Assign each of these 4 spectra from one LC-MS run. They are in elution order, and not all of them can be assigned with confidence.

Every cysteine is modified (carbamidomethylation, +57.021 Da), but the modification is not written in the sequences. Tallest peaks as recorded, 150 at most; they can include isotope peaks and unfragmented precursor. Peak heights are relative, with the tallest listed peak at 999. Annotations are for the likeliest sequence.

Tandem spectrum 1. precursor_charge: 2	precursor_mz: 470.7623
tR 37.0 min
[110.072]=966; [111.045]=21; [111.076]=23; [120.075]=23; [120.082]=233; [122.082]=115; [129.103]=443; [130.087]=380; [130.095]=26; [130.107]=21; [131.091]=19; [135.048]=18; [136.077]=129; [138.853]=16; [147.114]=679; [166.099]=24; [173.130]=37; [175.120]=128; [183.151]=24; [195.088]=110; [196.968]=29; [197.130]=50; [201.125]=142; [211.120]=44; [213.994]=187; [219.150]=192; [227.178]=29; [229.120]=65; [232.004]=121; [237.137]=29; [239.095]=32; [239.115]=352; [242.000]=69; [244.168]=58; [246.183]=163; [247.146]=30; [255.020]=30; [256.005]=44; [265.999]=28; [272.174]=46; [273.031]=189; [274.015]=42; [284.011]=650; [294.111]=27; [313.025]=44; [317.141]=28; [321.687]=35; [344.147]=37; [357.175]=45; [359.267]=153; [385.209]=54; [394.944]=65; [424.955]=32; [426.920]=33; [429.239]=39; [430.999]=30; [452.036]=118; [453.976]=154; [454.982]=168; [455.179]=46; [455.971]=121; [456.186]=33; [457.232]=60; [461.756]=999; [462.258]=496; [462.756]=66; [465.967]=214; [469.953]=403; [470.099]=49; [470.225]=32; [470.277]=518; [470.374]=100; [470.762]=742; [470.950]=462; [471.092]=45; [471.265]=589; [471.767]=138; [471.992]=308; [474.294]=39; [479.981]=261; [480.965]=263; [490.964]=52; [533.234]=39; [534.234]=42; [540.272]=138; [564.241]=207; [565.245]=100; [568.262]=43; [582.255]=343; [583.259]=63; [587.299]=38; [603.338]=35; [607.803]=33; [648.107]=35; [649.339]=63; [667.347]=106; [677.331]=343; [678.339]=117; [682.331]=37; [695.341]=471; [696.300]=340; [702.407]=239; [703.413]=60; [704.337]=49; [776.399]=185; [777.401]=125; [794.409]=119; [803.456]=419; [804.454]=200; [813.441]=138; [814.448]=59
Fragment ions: 461.756 is prec-H2O^2, 110.072 is imm. H, 470.762 is prec^2, 147.114 is y1, 471.265 is prec^2+i, 462.258 is prec-H2O^2+i, 695.341 is b6, 129.103 is y1-H2O, 803.456 is y7, 130.087 is y1-NH3, 239.115 is b2, 582.255 is b5, 677.331 is b6-H2O, 702.407 is y6, 564.241 is b5-H2O, 804.454 is y7+i, 776.399 is b7-H2O, 246.183 is y2, 359.267 is y3, 201.125 is int TV, 471.767 is prec^2+2i, 777.401 is b7-H2O+i, 794.409 is b7, 678.339 is b6-H2O+i, 667.347 is a6, 565.245 is b5-H2O+i, 462.756 is prec-H2O^2+2i, 229.120 is int VE, 583.259 is b5+i, 703.413 is y6+i, 457.232 is int VEDL, 211.120 is a2, 474.294 is y4, 344.147 is int VED, 173.130 is int TV-CO, 603.338 is y5, 111.076 is imm. H+i, 130.107 is y1-H2O+i, 131.091 is y1-NH3+i
Leading candidate: HTVEDLVK
Confidence: confident
Taxon: Homo sapiens

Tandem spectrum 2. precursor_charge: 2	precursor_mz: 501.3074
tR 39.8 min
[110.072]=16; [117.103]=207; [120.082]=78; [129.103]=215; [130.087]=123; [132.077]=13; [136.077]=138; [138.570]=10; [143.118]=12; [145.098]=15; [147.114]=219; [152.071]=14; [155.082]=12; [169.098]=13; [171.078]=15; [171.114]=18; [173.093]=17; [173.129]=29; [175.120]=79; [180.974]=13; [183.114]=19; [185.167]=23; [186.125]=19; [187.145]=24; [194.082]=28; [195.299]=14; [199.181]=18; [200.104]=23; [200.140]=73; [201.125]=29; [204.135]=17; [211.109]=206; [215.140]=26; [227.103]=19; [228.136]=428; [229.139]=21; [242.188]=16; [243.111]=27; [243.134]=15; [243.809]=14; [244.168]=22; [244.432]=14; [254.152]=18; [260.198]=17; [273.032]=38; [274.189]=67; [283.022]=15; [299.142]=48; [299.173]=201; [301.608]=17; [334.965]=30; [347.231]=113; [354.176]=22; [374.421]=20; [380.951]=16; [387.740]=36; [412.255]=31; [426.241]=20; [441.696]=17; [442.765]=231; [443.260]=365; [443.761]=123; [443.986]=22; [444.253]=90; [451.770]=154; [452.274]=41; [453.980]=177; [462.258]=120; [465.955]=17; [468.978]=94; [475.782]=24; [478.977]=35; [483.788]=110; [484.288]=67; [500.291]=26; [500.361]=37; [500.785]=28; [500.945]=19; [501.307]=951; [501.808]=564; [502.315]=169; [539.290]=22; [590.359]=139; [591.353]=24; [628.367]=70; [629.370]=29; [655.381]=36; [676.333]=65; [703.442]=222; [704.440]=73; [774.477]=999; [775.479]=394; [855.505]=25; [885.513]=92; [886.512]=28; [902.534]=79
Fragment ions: 774.477 is y7, 501.307 is prec^2, 501.808 is prec^2+i, 228.136 is b2, 775.479 is y7+i, 443.260 is y8-NH3^2, 442.765 is y8-H2O^2, 703.442 is y6, 147.114 is y1, 129.103 is y1-H2O, 211.109 is b2-NH3, 299.173 is b3, 451.770 is y8^2, 590.359 is y5, 443.761 is y8-NH3^2+i, 130.087 is y1-NH3, 462.258 is y4, 347.231 is y3, 885.513 is y8-NH3, 444.253 is y4-H2O, 902.534 is y8, 704.440 is y6+i, 200.140 is a2, 452.274 is y8^2+i, 655.381 is b6, 387.740 is y7^2, 412.255 is b4, 173.129 is int SL-CO, 201.125 is int SL, 886.512 is y8-NH3+i, 855.505 is b8, 200.104 is int QA, 229.139 is b2+i, 183.114 is int SL-H2O, 260.198 is y2, 242.188 is y2-H2O
Leading candidate: VQALKDSLK
Confidence: confident
Taxon: Homo sapiens

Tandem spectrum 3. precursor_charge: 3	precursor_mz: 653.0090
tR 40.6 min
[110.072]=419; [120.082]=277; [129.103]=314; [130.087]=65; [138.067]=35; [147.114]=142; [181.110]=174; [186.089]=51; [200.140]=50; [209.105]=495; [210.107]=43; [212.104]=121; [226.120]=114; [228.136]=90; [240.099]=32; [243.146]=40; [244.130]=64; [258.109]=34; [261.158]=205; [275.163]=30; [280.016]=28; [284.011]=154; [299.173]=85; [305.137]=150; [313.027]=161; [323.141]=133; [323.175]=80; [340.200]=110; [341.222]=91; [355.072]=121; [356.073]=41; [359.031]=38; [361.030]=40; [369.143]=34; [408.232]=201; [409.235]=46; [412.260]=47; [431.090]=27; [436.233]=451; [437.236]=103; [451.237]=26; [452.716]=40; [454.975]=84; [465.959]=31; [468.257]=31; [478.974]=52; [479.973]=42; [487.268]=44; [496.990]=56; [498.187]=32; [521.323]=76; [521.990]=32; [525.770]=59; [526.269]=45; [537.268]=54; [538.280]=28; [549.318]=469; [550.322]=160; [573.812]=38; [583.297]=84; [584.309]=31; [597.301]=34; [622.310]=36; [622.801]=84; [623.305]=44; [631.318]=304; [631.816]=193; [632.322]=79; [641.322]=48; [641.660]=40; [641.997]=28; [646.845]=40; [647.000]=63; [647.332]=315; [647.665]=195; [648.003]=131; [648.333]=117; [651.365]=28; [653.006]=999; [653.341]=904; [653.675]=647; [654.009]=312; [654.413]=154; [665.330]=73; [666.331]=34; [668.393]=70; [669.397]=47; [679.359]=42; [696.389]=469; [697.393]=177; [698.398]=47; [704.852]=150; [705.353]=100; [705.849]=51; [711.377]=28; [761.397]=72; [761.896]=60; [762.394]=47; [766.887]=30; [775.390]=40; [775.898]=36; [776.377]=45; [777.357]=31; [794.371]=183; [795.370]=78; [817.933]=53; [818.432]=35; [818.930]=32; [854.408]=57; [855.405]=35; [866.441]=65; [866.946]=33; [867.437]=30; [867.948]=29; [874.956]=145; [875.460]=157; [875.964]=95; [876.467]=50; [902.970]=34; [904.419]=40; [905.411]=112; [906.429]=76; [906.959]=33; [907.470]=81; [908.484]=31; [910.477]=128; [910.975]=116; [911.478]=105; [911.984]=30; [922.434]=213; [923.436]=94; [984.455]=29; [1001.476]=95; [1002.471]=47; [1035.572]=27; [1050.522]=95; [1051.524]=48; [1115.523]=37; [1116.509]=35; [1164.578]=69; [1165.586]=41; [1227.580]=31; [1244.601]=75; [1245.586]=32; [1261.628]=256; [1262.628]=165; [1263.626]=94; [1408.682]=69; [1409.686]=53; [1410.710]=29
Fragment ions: 653.006 is prec^3, 653.341 is prec^3+i, 653.675 is prec^3+2i, 209.105 is b2, 549.318 is b5, 696.389 is b6, 436.233 is b4, 110.072 is imm. H, 647.332 is prec-NH3^3, 129.103 is y1-H2O, 654.009 is prec^3+3i, 631.318 is y11^2, 120.082 is imm. F, 1261.628 is y11, 647.665 is prec-NH3^3+i, 631.816 is y11^2+i, 794.371 is b7-NH3, 697.393 is b6+i, 181.110 is a2, 1262.628 is y11+i, 550.322 is b5+i, 875.460 is y15^2+i, 704.852 is y12^2, 305.137 is b3-H2O, 874.956 is y15^2, 147.114 is y1, 323.141 is b3, 648.003 is prec-NH3^3+2i, 910.477 is y16^2, 648.333 is prec-NH3^3+3i, 910.975 is y16^2+i, 911.478 is y16^2+2i, 437.236 is b4+i, 705.353 is y12^2+i, 875.964 is y15^2+2i, 1263.626 is y11+2i, 341.222 is int NLI, 228.136 is int NL, 299.173 is int ANL, 622.801 is y11-NH3^2, 907.470 is b8-NH3, 632.322 is y11^2+2i, 795.370 is b7-NH3+i, 521.323 is a5, 1244.601 is y11-NH3, 761.397 is y13^2, 668.393 is a6, 1164.578 is b10-H2O, 1408.682 is y12, 866.441 is y15-NH3^2, 130.087 is y1-NH3, 244.130 is int KD, 647.000 is prec-H2O^3, 761.896 is y13^2+i, 1409.686 is y12+i, 817.933 is y14^2, 705.849 is y12^2+2i, 186.089 is int AN, 876.467 is y15^2+3i, 200.140 is int NL-CO, 412.260 is int ANLI, 669.397 is a6+i, 762.394 is y13^2+2i, 698.398 is b6+2i, 623.305 is y11-NH3^2+i, 210.107 is b2+i, 679.359 is b6-NH3, 1165.586 is b10-H2O+i, 573.812 is y10^2, 622.310 is y11-H2O^2, 818.432 is y14^2+i, 258.109 is int Q(deam)Q, 866.946 is y15-NH3^2+i, 818.930 is y14^2+2i, 911.984 is y16^2+3i, 275.163 is b5^2
Leading candidate: HANLIFDLEQ(deam)QLKDSGK
Confidence: leaning
Other possibilities: HANLIFDLEQQ(deam)LKDSGK (doubtful)
Positional isomers that this scan does not fully resolve.
Taxon: Homo sapiens

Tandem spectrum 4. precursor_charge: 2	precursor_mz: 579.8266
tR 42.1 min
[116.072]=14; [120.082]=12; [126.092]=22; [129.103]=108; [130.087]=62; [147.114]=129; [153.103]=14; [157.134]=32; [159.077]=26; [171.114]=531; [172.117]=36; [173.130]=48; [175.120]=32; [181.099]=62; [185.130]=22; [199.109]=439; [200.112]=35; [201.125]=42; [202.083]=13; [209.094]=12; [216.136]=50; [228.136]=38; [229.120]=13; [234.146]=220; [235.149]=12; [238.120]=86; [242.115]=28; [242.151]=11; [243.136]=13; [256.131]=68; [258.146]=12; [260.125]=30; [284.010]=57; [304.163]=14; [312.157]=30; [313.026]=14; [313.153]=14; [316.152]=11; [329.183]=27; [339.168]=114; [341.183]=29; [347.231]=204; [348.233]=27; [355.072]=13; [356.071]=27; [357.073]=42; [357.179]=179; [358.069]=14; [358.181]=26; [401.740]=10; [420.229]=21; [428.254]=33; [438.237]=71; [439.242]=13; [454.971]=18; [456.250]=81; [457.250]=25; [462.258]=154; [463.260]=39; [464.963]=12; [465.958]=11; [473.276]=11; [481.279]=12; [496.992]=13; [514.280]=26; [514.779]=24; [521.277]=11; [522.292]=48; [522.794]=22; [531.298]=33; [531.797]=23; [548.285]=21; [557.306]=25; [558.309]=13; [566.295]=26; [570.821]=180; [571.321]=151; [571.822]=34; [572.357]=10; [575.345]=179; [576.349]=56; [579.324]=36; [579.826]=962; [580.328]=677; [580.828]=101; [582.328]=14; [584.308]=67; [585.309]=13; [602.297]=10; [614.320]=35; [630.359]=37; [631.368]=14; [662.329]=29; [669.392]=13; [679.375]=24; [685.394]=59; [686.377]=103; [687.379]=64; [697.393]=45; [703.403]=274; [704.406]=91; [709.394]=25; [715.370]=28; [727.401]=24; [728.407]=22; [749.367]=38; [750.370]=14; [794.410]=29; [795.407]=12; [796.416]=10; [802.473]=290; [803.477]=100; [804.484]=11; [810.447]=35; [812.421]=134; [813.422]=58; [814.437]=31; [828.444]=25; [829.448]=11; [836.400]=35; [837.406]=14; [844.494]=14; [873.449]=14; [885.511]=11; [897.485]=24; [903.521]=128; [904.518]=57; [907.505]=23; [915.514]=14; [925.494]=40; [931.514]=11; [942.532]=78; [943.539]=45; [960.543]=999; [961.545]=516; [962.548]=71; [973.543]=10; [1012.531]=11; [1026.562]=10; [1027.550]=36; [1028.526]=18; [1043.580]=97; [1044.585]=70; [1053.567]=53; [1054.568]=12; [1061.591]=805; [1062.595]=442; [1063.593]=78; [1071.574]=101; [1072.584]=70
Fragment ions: 960.543 is y9, 579.826 is prec^2, 1061.591 is y10, 580.328 is prec^2+i, 171.114 is a2, 961.545 is y9+i, 1062.595 is y10+i, 199.109 is b2, 802.473 is y7, 703.403 is y6, 234.146 is y2, 347.231 is y3, 570.821 is prec-H2O^2, 575.345 is y5, 357.179 is b4, 462.258 is y4, 571.321 is prec-H2O^2+i, 812.421 is b8, 147.114 is y1, 903.521 is y8, 339.168 is b4-H2O, 129.103 is y1-H2O, 686.377 is y6-NH3, 580.828 is prec^2+2i, 803.477 is y7+i, 1043.580 is y10-H2O, 704.406 is y6+i, 238.120 is b3-H2O, 456.250 is b5, 1063.593 is y10+2i, 942.532 is y9-H2O, 962.548 is y9+2i, 438.237 is b5-H2O, 1044.585 is y10-H2O+i, 256.131 is b3, 584.308 is b6, 687.379 is y6-NH3+i, 130.087 is y1-NH3, 181.099 is b2-H2O, 685.394 is y6-H2O, 813.422 is b8+i, 904.518 is y8+i, 576.349 is y5+i, 216.136 is y2-H2O, 522.292 is y10-H2O^2, 173.130 is int TV-CO, 943.539 is y9-H2O+i, 697.393 is b7, 201.125 is int TV, 463.260 is y4+i, 228.136 is a3, 172.117 is a2+i, 200.112 is b2+i, 571.822 is prec-H2O^2+2i, 428.254 is a5, 531.298 is y10^2, 260.125 is int TGT, 794.410 is b8-H2O, 242.115 is int TGT-H2O, 329.183 is a4, 348.233 is y3+i, 358.181 is b4+i, 566.295 is b6-H2O, 159.077 is int TG, 457.250 is b5+i, 679.375 is b7-H2O, 531.797 is y10^2+i, 522.794 is y10-H2O^2+i, 585.309 is b6+i, 439.242 is b5-H2O+i, 229.120 is int LD, 235.149 is y2+i, 795.407 is b8-H2O+i, 258.146 is int GTV, 804.484 is y7+2i, 885.511 is y8-H2O, 316.152 is int DLS, 242.151 is int QL, 1012.531 is b10, 401.740 is y7^2, 796.416 is b8-H2O+2i
Leading candidate: PTGTVQLDLSK
Confidence: confident
Taxon: Homo sapiens

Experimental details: organism=Homo sapiens. The peptide ions were fragmented by HCD.